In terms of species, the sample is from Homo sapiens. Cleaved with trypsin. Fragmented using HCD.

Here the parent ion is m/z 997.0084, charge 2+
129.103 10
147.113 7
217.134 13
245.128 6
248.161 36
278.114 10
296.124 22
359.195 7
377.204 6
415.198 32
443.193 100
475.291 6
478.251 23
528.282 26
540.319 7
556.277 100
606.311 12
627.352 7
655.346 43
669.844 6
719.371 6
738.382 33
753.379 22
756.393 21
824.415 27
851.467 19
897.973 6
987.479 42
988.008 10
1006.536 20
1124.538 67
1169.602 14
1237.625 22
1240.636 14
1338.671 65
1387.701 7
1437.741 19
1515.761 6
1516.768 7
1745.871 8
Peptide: (-17.03)-QSPFLVTLHYAFQTETK (high)
Formula: C94H137N21O27 | Bond coverage: 15 of 16 | Protein match: Ribosomal protein S6 kinase alpha-5 (RPS6KA5, O75582) | Precursor neutral mass: 1992.002 Da | Order not fixed by the main ion series: Q1-S2
Annotated peaks: {"y1-H2O": 129.103, "y1": 147.113, "internal PF-CO": 217.134, "internal PF": 245.128, "y2": 248.161, "b3-H2O": 278.114, "b3": 296.124, "y3-H2O": 359.195, "y3": 377.204, "a4": 415.198, "b4": 443.193, "y4": 478.251, "a5": 528.282, "b5": 556.277, "y5": 606.311, "a6": 627.352, "b6": 655.346, "y11^2": 669.844, "y12^2": 719.371, "b7-H2O": 738.382, "y6": 753.379, "b7": 756.393, "y7": 824.415, "b8-H2O": 851.467, "y15^2": 897.973, "y8": 987.479, "precursor-H2O^2": 988.008, "b9": 1006.536, "y9": 1124.538, "b10": 1169.602, "y10": 1237.625, "b11": 1240.636, "y11": 1338.671, "b12": 1387.701, "y12": 1437.741, "b13": 1515.761, "b13 M+1": 1516.768, "b15": 1745.871}